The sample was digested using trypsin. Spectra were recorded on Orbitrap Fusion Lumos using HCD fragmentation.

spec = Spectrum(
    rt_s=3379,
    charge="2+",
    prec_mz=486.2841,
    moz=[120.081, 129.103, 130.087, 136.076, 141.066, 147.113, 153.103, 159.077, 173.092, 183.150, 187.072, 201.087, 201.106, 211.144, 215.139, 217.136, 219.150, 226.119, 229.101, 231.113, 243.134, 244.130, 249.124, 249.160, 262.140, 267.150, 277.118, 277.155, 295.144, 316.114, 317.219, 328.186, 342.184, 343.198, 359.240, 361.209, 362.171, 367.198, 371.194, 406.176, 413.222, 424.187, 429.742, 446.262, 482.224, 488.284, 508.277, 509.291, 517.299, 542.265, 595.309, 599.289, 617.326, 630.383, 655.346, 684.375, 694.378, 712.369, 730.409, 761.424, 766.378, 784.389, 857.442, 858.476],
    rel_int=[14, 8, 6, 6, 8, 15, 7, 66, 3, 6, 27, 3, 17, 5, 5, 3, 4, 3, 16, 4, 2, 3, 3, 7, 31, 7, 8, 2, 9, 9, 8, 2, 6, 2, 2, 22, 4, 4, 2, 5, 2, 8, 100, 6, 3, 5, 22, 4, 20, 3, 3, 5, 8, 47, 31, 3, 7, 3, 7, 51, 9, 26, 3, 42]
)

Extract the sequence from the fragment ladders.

Since the precursor at m/z 486.2841 has charge 2+, its neutral mass is 970.554 Da.

From the C-terminus, the y series, with water plus one proton (19.018) as its origin:
y1 147.113: +128.095 = K
y3 317.219: +170.106 = possibly A + V, or G + L/I
y4 446.262: +129.043 = E
y5 517.299: +71.037 = A
y6 630.383: +113.084 = L/I
y7 761.424: +131.041 = M
y8 858.476: +97.052 = P
Between the last y ion and the whole peptide (MH+): 113.08 = L/I

Series: b; read from: N-terminus; start: a proton (1.007):
b2 211.144: +210.137 = possibly L/I + P
b3 342.184: +131.040 = M
b(n) 655.346: +313.162 = unidentified residues
b(n) 712.369: +57.023 = G
Step from the final b ion to the whole peptide (MH+ - H2O): 241.18 = possibly K + L/I

Joining the ladders at b 712.369 and y 147.113: 113.09 = L/I

The matched peptide is IPMIAEGLK, calculated mass 970.552 Da. The ladders do not distinguish L from I.

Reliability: near certain, 99%
Fragment ions: 129.103: y1-H2O | 130.087: y1-NH3 | 147.113: y1 | 173.092: int. AE-CO | 183.150: a2 | 201.087: int. AE | 201.106: int. PM-CO | 211.144: b2 | 229.101: int. PM | 317.219: y3 | 342.184: b3 | 371.194: int. IAEG | 413.222: int. PMIA | 429.742: y8 2+ | 446.262: y4 | 517.299: y5 | 542.265: int. PMIAE | 599.289: int. PMIAEG | 630.383: y6 | 655.346: b6 | 684.375: a7 | 712.369: b7 | 761.424: y7 | 858.476: y8
Probably mixed in: DAEFFVDK (2+), giving 187.072: b2 | 262.140: y2 | 316.114: b3 | 361.209: y3 | 508.277: y4 | 784.389: y6